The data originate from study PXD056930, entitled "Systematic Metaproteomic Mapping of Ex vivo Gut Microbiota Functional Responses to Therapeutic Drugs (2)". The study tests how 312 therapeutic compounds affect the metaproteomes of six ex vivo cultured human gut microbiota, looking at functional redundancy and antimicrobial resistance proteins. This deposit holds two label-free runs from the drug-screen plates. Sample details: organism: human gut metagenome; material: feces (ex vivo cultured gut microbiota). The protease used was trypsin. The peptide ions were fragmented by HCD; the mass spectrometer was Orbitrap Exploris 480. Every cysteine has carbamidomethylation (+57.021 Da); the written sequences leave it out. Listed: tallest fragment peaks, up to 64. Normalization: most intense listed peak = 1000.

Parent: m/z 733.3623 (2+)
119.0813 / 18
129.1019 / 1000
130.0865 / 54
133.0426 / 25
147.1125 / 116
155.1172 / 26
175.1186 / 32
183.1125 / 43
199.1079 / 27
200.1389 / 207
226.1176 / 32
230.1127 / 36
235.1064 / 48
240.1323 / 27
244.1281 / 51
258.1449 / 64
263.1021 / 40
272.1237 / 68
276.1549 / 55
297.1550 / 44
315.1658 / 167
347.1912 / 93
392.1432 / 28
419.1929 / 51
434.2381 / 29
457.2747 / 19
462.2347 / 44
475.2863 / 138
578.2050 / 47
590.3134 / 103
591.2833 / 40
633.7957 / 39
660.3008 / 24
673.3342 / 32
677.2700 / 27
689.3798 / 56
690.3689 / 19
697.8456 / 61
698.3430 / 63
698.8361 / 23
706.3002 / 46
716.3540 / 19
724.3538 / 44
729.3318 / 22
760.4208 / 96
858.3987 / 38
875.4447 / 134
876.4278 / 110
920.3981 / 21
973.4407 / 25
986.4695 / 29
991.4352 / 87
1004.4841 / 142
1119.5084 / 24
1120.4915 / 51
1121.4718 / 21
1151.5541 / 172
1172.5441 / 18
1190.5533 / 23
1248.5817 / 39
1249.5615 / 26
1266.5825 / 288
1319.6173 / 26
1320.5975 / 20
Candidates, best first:
1. AKDFEDAVDKAEK (99%)
PTMs: none
Chemical formula: C63H100N16O24
Monoisotopic mass: 1464.7096 Da
Cleavages seen: 12 of 12
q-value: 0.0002
Identified fragments: 129.1019 y1-H2O | 1266.5825 y11 | 200.1389 b2 | 1151.5541 y10 | 315.1658 b3 | 1004.4841 y9 | 475.2863 y4 | 875.4447 y8 | 147.1125 y1 | 590.3134 y5 | 760.4208 y7 | 347.1912 y3 | 991.4352 b9 | 258.1449 y2-H2O | 698.3430 y12++ M+1 | 697.8456 y12++ | 689.3798 y6 | 276.1549 y2 | 130.0865 y1-NH3 | 244.1281 internal KD | 235.1064 internal DF-CO | 706.3002 b6 | 297.1550 b3-H2O | 462.2347 b4 | 724.3538 precursor-H2O++ | 183.1125 b2-NH3 | 263.1021 internal DF | 591.2833 b5 | 1248.5817 y11-H2O | 633.7957 y11++ | 858.3987 b8-H2O | 434.2381 a4 | 986.4695 y9-H2O | 392.1432 internal DFE | 1249.5615 y11-NH3 | 1319.6173 b12 | 660.3008 b12++ | 1190.5533 b11 | 457.2747 y4-H2O | 1172.5441 b11-H2O